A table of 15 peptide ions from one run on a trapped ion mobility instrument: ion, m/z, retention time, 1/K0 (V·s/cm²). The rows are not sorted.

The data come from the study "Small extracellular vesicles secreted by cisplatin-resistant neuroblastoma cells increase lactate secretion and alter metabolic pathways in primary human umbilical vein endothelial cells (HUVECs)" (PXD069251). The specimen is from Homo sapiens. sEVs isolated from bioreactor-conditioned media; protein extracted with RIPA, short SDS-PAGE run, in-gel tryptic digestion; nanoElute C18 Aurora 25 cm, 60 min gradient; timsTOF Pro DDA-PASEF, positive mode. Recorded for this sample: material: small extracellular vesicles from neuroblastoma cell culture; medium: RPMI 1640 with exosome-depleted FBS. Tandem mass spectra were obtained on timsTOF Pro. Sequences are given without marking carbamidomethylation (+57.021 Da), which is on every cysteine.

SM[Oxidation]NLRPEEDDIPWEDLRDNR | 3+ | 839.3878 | 31.4 min | 0.951
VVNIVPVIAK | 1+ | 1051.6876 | 34.2 min | 1.150
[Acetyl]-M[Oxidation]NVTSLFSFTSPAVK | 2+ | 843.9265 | 54.4 min | 1.133
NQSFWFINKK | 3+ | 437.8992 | 29.6 min | 0.733
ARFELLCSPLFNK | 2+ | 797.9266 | 41.1 min | 1.038
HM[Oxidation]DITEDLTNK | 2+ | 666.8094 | 16.4 min | 0.921
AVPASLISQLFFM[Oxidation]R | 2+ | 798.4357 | 56.7 min | 1.101
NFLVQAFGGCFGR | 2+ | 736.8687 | 45.8 min | 1.006
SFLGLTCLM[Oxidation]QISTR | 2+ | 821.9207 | 45.1 min | 1.075
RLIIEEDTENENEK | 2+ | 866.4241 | 17.8 min | 1.058
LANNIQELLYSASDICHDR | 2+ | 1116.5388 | 44.7 min | 1.337
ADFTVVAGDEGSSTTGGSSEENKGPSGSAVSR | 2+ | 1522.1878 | 22.3 min | 1.398
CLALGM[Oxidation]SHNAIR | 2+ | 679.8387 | 16.1 min | 0.994
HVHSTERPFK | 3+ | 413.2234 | 8.8 min | 0.750
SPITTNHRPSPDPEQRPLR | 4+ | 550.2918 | 12.6 min | 0.868